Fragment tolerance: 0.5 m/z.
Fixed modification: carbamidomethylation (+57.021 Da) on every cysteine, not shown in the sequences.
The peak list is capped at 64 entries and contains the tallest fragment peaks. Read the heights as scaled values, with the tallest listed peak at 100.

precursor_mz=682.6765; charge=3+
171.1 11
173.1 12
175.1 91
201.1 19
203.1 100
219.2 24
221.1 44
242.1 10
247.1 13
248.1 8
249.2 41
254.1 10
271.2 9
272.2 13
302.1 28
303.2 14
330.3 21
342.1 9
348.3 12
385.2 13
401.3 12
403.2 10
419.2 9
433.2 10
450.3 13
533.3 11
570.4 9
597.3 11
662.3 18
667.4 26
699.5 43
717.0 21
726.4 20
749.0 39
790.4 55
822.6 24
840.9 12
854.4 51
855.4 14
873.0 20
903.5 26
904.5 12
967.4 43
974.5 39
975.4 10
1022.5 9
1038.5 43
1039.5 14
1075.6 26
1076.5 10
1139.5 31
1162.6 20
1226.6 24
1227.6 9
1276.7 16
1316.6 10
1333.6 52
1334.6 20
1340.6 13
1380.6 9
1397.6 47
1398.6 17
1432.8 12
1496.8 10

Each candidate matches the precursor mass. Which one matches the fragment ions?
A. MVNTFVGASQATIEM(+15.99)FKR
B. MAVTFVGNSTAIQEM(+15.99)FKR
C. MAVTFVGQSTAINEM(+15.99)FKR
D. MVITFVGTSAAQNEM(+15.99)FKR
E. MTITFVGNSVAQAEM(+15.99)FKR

B; MAVTFVGNSTAIQEM(+15.99)FKR. Matches (b and y ions) = 9 for A, 21 for B, 17 for C, 7 for D and 5 for E.

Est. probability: 99%
Identified fragments: 175.1 is y(1) | 203.1 is b(2) | 302.1 is b(3) | 303.2 is y(2) | 385.2 is b(4)-18 | 403.2 is b(4) | 433.2 is y(3)-17 | 450.3 is y(3) | 570.4 is y(9)^2+ | 597.3 is y(4) | 699.5 is y(12)^2+ | 726.4 is y(5) | 749.0 is y(13)^2+ | 822.6 is y(14)^2+ | 854.4 is y(6) | 855.4 is y(6) M+1 | 873.0 is y(15)^2+ | 967.4 is y(7) | 1038.5 is y(8) | 1039.5 is y(8) M+1 | 1139.5 is y(9) | 1226.6 is y(10) | 1227.6 is y(10) M+1 | 1340.6 is y(11) | 1397.6 is y(12) | 1398.6 is y(12) M+1 | 1496.8 is y(13)